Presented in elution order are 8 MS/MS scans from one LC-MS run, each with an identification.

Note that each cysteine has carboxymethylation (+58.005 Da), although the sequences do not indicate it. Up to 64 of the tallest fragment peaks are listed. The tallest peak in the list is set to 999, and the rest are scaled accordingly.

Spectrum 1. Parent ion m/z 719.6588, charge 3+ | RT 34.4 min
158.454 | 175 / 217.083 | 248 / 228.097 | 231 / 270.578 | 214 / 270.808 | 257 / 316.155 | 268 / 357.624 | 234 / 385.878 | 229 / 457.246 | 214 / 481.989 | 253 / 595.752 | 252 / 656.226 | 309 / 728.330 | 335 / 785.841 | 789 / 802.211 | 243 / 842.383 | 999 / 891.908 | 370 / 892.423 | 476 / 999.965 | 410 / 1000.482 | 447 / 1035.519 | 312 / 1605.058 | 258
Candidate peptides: {"ASSEVLDEGSTDKDHEFYK": "90%"}
Molecular formula: C92H137N23O37
Calculated monoisotopic mass: 2155.9546 Da
Share of listed intensity explained: 48%
Cleavages seen: 6 of 18
Peak labels:
842.383: y(14)++
785.841: y(13)++
999.965: y(17)++
891.908: y(15)++
728.330: y(12)++
217.083: int(SE)
228.097: b(3)-H2O
457.246: y(3)

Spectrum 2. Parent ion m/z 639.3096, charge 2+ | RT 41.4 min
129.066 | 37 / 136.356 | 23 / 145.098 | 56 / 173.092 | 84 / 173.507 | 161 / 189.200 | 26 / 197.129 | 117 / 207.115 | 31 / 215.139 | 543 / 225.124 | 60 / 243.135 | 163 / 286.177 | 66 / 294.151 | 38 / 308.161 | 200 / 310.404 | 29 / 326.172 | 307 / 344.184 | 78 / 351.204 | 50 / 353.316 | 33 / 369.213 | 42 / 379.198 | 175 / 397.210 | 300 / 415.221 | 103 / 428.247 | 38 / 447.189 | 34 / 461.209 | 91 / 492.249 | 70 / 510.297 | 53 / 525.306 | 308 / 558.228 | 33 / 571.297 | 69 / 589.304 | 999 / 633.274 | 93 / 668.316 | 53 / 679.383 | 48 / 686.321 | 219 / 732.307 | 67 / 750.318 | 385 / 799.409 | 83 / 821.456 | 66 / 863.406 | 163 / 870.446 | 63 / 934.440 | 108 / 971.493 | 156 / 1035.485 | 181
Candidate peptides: {"EITALCPPTM[Oxidation]K": "99%"}
Molecular formula: C54H92N12O19S2
Calculated monoisotopic mass: 1276.6043 Da
Share of listed intensity explained: 78%
Cleavages seen: 7 of 10
Peak labels:
589.304: y(5)
215.139: a(2)
750.318: y(6)
525.306: y(5)-CH4SO
326.172: b(3)-H2O
397.210: b(4)-H2O
686.321: y(6)-CH4SO
1035.485: y(9)
243.135: b(2)
863.406: y(7)
971.493: y(9)-CH4SO
934.440: y(8)
415.221: b(4)
173.092: int(TA)
799.409: y(7)-CH4SO
344.184: b(3)
492.249: y(4)
571.297: y(5)-H2O
732.307: y(6)-H2O
286.177: int(ITA)
870.446: y(8)-CH4SO
225.124: b(2)-H2O
145.098: int(TA-CO)
510.297: b(5)-H2O
294.151: y(2)
447.189: int(TALC)

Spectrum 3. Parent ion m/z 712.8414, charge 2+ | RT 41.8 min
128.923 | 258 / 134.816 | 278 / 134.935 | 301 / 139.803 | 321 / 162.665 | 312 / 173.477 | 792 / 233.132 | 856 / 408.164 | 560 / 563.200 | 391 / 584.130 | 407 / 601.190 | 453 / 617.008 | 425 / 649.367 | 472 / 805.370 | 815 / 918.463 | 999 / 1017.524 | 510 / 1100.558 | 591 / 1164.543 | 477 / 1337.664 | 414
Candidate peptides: {"M[Oxidation]IM[Oxidation]VLDGETVER": "90%"}
Molecular formula: C58H101N15O22S2
Calculated monoisotopic mass: 1423.6687 Da
Share of listed intensity explained: 45%
Cleavages seen: 3 of 11
Peak labels:
918.463: y(8)
233.132: a(2)
805.370: y(7)
1100.558: y(10)-CH4SO
408.164: b(3)
1017.524: y(9)

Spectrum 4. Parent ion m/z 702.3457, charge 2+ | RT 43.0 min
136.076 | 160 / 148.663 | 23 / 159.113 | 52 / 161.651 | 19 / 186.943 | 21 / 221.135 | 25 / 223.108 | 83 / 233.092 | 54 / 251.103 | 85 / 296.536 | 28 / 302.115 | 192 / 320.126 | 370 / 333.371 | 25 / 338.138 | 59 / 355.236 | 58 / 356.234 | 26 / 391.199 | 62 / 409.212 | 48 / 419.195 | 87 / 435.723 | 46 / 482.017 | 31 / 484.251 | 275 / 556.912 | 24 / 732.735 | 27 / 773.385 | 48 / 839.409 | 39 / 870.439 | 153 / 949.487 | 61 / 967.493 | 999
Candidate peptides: {"YSSVPPGYFASTK": "90%"}
Molecular formula: C66H94N14O20
Calculated monoisotopic mass: 1402.6769 Da
Share of listed intensity explained: 78%
Cleavages seen: 5 of 12
Peak labels:
967.493: y(9)
320.126: b(3)-H2O
484.251: y(9)++
136.076: imm. Y
870.439: y(8)
419.195: b(4)-H2O
251.103: b(2)
223.108: a(2)
949.487: y(9)-H2O
338.138: b(3)
233.092: b(2)-H2O
773.385: y(7)
435.723: y(8)++

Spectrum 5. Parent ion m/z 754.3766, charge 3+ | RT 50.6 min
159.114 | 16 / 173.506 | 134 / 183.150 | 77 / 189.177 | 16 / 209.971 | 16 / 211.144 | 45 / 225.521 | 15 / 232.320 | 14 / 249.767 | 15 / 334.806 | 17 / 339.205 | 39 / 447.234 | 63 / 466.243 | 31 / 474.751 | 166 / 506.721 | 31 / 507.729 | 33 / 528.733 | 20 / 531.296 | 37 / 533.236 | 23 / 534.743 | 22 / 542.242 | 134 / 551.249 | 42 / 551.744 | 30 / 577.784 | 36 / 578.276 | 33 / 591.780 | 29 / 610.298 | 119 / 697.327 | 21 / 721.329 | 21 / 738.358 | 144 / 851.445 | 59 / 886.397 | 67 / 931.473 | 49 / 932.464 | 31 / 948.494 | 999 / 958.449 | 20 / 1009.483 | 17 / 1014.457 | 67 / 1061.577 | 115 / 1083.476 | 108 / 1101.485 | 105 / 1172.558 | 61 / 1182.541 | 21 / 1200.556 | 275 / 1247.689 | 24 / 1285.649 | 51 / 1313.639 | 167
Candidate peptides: {"ADDLDREAQSVIPLQYGTNR": "90%"}
Molecular formula: C95H153N29O35
Calculated monoisotopic mass: 2260.1084 Da
Share of listed intensity explained: 86%
Cleavages seen: 9 of 19
Peak labels:
948.494: y(8)
1200.556: b(11)
1313.639: b(12)
474.751: y(8)++
738.358: y(6)
542.242: b(10)-H2O++
610.298: y(5)
1061.577: y(9)
1083.476: b(10)-H2O
1101.485: b(10)
183.150: int(IP-CO)
886.397: b(8)
1014.457: b(9)
447.234: y(4)
1172.558: a(11)
851.445: y(7)
1285.649: a(12)
931.473: y(8)-NH3
211.144: int(IP)
551.249: b(10)++
339.205: int(PLQ)
531.296: y(9)++
507.729: b(9)++
466.243: y(8)-NH3++
591.780: b(11)-H2O++
1247.689: y(11)
1182.541: b(11)-H2O
721.329: y(6)-NH3
697.327: b(13)-NH3++

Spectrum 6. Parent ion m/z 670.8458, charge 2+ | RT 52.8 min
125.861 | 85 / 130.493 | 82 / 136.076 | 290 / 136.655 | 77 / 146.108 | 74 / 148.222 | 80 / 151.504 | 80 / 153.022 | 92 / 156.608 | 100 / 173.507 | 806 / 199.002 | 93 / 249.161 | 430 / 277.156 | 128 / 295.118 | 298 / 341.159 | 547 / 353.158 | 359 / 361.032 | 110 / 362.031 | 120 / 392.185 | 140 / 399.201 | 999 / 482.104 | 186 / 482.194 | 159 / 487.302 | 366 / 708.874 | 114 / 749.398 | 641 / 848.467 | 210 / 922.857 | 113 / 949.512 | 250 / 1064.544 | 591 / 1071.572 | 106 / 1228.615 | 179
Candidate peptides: {"IYDTVFDGVGVR": "90%"}
Molecular formula: C61H93N15O19
Calculated monoisotopic mass: 1339.6772 Da
Share of listed intensity explained: 39%
Cleavages seen: 5 of 11
Peak labels:
749.398: y(7)
1064.544: y(10)
249.161: a(2)
487.302: y(5)
136.076: imm. Y
949.512: y(9)
848.467: y(8)
392.185: b(3)
277.156: b(2)

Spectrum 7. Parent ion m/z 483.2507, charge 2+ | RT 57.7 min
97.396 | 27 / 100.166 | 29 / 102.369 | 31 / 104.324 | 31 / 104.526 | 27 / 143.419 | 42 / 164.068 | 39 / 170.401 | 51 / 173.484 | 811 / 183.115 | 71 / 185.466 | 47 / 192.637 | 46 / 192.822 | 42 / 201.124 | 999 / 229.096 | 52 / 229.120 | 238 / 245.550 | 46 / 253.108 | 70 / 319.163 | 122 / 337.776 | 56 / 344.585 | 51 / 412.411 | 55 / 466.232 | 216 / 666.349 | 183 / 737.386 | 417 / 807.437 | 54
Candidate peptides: {"DLASIFGDK": "98%"}
Molecular formula: C43H68N10O15
Calculated monoisotopic mass: 964.4866 Da
Share of listed intensity explained: 57%
Cleavages seen: 4 of 8
Peak labels:
201.124: a(2)
737.386: y(7)
229.120: b(2)
466.232: y(4)
666.349: y(6)
319.163: y(3)

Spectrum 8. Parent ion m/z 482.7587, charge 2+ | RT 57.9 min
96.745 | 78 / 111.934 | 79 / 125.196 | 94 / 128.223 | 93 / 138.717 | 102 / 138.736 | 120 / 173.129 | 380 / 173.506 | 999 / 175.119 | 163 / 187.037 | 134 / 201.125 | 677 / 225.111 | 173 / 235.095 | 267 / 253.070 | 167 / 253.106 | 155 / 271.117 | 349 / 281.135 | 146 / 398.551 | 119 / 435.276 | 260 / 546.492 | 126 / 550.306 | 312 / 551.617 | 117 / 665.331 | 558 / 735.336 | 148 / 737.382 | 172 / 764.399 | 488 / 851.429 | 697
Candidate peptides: {"LSVDDFLR": "99%"}
Molecular formula: C43H69N11O14
Calculated monoisotopic mass: 963.5025 Da
Share of listed intensity explained: 49%
Cleavages seen: 6 of 7
Peak labels:
851.429: y(7)
201.125: b(2)
665.331: y(5)
764.399: y(6)
173.129: a(2)
550.306: y(4)
435.276: y(3)
175.119: y(1)

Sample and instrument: Sample from Mytilus edulis. The study examines a histidine-rich mussel foot protein (mefp-12) and its role in zinc-dependent assembly and curing of mussel adhesive plaques. Gel bands of mussel glue proteins were analysed by proteomics to identify proteins. The peptides result from digestion with trypsin. Measurements were performed with Orbitrap Fusion as the instrument.